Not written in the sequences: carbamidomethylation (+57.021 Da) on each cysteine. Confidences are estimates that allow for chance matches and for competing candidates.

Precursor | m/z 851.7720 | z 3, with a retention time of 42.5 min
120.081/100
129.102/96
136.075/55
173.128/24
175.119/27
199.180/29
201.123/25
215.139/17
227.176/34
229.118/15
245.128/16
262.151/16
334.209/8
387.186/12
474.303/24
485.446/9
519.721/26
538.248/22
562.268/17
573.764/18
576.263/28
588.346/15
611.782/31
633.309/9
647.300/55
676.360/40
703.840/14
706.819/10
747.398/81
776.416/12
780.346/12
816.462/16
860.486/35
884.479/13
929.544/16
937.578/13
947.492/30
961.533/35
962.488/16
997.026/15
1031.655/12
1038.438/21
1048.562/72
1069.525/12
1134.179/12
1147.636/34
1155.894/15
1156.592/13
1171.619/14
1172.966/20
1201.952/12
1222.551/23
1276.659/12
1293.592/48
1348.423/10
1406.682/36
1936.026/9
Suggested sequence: FPERFMDDIAALVSTIASDIVSR [99%]
Chemical formula: C113H181N29O36S | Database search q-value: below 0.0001 | Protein: Dedicator of cytokinesis protein 7 (DOCK7, Q96N67) | Protein positions: 1037-1059 | Precursor neutral mass: 2552.294 Da | Residues whose order the peaks leave open: F1-P2, E3-D8, S18-D19, I20-V21
Marked peaks:
immonium F: 120.081
y7+: 747.398
y10+: 1048.562
b11++: 647.300
b11+: 1293.592
y6+: 676.360
b12+: 1406.682
y8+: 860.486
y9+: 961.533
y11+: 1147.636
b10++: 611.782
b9++: 576.263
y1+: 175.119
b8++: 519.721
internal DI-CO: 201.123
y4+: 474.303
b10+: 1222.551
b8+: 1038.438
internal TI: 215.139
y2+: 262.151
b2+: 245.128
internal DI: 229.118
b12++: 703.840
internal IASD: 387.186

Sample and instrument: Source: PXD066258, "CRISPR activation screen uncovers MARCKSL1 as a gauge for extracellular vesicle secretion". The sample was prepared from Homo sapiens. The digestion used trypsin. Spectra were acquired by HCD fragmentation.